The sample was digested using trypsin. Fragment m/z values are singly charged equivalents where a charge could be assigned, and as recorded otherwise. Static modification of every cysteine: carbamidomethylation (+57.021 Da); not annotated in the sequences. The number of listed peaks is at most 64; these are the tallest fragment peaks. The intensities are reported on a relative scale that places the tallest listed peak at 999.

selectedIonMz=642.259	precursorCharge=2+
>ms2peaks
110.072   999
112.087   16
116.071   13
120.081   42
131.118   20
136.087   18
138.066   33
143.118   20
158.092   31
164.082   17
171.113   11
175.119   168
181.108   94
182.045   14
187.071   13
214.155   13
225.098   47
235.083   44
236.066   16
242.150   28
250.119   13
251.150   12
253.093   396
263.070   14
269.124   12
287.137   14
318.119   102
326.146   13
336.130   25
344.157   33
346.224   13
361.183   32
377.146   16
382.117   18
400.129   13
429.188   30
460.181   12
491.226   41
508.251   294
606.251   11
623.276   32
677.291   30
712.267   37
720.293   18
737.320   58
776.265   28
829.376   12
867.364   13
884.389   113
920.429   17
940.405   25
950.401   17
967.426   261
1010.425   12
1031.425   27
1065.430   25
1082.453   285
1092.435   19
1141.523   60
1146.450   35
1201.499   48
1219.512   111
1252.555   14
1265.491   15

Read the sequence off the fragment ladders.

Converting the precursor at m/z 642.259 (2+) to neutral mass gives 1282.503 Da.

y series from the C-terminal end, starting value H2O + H+ (19.018):
y1 175.119: +156.101 = R
y? 361.183: +186.064 = a gap that fits W, or A + D, or E + G (order open)
y? 508.251: +147.068 = F
y? 623.276: +115.025 = D
y? 737.320: +114.044 = N
y? 884.389: +147.069 = F
y? 1031.425: +147.036 = M(+15.99)
y? 1146.450: +115.025 = D
Last y ion to MH+: 137.06 = H

b series, read from the N-terminus, starting from a proton (1.007):
b2 253.093: +252.086 = a gap that fits D + H (order open)
b3 400.129: +147.036 = M(+15.99)
b? 776.265: +376.136 = a stretch that the mass alone does not identify

So far the sequence reads HDM(+15.99)FNDF[gap 186.064]R, with masses in place of the unread parts.

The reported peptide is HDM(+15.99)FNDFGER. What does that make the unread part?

- GE: calculated 186.064, observed 186.064
Peptide mass: 1282.504 Da (calculated).

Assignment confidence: 99%
Assignments:
175.12,y1
361.18,y3
508.25,y4
623.28,y5
737.32,y6
884.39,y7
1031.43,y8
1146.45,y9
253.09,b2
400.13,b3
776.27,b6
158.09,y1-17
287.14,y2-17
344.16,y3-17
491.23,y4-17
606.25,y5-17
720.29,y6-17
867.36,y7-17
967.43,y8-64
1082.45,y9-64
235.08,b2-18
336.13,b3-64
382.12,b3-18
712.27,b6-64
225.10,a2
187.07,int GE
263.07,int DM(+15.99)
377.15,int FND
110.07,immonium H
112.09,immonium R-17
120.08,immonium F